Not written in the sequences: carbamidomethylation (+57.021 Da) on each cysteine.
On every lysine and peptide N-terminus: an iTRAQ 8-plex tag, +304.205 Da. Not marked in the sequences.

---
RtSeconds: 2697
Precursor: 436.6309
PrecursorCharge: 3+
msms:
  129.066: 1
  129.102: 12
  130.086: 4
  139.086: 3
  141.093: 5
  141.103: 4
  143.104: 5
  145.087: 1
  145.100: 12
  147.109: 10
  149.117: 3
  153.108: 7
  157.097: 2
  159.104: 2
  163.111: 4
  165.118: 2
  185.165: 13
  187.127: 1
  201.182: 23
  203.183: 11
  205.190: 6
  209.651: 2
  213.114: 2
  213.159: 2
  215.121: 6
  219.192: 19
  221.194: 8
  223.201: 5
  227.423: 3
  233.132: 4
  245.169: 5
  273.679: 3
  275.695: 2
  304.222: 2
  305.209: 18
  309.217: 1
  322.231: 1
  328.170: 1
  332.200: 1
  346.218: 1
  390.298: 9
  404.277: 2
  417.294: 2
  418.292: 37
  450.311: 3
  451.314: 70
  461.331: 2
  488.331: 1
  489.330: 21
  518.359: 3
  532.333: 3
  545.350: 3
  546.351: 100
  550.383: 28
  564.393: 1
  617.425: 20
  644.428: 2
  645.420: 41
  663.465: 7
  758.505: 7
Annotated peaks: 546.351 -> b3, 451.314 -> y1, 645.420 -> b4, 418.292 -> b1, 550.383 -> y2, 489.330 -> b2, 617.425 -> a4, 305.209 -> cleaved tag, 185.165 -> internal VL-CO, 129.102 -> internal GV-CO, 390.298 -> a1, 758.505 -> b5, 663.465 -> y3, 518.359 -> a3, 213.159 -> internal VL, 461.331 -> a2, 157.097 -> internal GV, 275.695 -> y2(2+), 129.066 -> internal AG
ID: LAGVLVK - very strong, 99%
Calculated monoisotopic mass: 1306.8798 Da
Error: -6.8 ppm
Matched intensity: 68%
Backbone bonds with an ion: 6 of 6
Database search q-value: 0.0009
Order taken from the database: none

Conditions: Derived from Capra hircus. Sample conditions: strain: Anhui white goat; material: ovary; itraq mix: prepubertal and pubertal ovaries. Enzyme used for proteolysis: trypsin. Tandem mass spectra were obtained on Q Exactive HF.